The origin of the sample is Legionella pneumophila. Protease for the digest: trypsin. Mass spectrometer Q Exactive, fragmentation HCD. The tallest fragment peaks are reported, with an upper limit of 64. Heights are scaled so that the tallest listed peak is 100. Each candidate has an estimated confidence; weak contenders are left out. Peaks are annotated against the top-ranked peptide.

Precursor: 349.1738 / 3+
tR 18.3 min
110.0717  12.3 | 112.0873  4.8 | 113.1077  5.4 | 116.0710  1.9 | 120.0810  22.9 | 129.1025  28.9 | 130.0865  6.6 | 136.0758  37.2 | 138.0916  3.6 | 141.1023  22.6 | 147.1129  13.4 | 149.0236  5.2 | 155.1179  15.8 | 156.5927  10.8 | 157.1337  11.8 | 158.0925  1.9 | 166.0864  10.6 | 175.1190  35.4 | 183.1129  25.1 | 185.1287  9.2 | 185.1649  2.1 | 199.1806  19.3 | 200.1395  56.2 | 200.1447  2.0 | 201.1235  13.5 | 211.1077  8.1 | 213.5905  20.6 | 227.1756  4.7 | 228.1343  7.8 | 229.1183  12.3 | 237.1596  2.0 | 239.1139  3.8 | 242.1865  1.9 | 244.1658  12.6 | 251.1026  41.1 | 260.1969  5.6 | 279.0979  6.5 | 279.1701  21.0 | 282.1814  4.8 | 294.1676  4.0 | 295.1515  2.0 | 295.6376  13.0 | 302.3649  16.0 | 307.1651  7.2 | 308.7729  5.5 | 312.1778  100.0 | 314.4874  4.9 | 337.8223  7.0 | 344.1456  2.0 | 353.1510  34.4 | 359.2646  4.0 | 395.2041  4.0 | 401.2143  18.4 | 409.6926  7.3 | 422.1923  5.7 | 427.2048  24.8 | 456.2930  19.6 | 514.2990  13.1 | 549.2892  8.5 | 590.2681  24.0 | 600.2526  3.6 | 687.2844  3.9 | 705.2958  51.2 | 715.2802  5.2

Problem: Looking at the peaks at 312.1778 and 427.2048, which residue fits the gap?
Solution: The two peaks differ by 115.0270; this matches aspartate (D), residue mass 115.0269.

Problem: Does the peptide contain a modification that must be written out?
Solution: No, nothing to report.

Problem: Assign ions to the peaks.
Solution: {"175.1190": "y1 +R", "312.1778": "y2 +H", "156.5927": "y2 2+", "427.2048": "y3 +D", "590.2681": "y4 +Y", "295.6376": "y4 2+", "705.2958": "y5 +D", "353.1510": "y5 2+", "409.6926": "y6 2+ +I", "228.1343": "b2 +NL", "158.0925": "y1-NH3", "294.1676": "y2-H2O", "295.1515": "y2-NH3", "687.2844": "y5-H2O", "344.1456": "y5-H2O 2+", "211.1077": "b2-NH3", "200.1395": "a2", "199.1806": "int(LI-CO)", "201.1235": "int(ID-CO)", "227.1756": "int(LI)", "229.1183": "int(ID)", "251.1026": "int(DY-CO)", "279.0979": "int(DY)", "110.0717": "imm H", "112.0873": "imm R-NH3", "136.0758": "imm Y"}

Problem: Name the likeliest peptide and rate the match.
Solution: NLIDYDHR
Conf.: 0.99